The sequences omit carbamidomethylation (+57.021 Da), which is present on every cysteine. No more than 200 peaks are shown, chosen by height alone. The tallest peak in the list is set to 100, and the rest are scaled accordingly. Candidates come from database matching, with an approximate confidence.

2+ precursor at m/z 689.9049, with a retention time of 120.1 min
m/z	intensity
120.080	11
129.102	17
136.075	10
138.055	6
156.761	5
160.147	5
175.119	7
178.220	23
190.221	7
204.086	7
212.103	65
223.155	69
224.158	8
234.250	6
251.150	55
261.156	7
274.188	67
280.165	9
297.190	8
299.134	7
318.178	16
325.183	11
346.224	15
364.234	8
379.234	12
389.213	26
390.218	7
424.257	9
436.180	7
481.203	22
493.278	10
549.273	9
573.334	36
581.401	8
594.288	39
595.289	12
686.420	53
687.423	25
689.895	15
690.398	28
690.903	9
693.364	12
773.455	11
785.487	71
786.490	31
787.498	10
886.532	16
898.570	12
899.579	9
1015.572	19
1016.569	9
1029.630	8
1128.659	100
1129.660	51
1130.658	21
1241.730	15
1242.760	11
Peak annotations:
  175.119 y1+
  274.188 y2+
  389.213 y3+
  773.455 y7+
  886.532 y8+
  1015.572 y9+
  1128.659 y10+
  1241.730 y11+
  251.150 b2+
  364.234 b3+
  493.278 b4+
  346.224 b3-H2O+
  223.155 a2+
  224.158 a2+ isotope
  390.218 y3+ isotope
  1016.569 y9+ isotope
  1129.660 y10+ isotope
  1130.658 y10+ 2nd isotope
Ranking: {"HILELASILDVR": "99%"}
Mass error: -2.0 ppm; Bond coverage: 8 of 11; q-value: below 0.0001; Protein: Protein SCAI (SCAI, Q8N9R8); Organism: Homo sapiens; Precursor neutral mass: 1377.795 Da; Order taken from the database: A6-L9

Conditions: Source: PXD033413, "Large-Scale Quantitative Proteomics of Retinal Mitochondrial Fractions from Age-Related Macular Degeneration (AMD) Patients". The sample was obtained from Homo sapiens. Sample details: material: retinal pigment epithelium, organelle-enriched fraction; clinical group: no AMD (Minnesota Grading System stage 1). Proteins were cut into peptides with trypsin. The spectra were recorded on Orbitrap Fusion Lumos.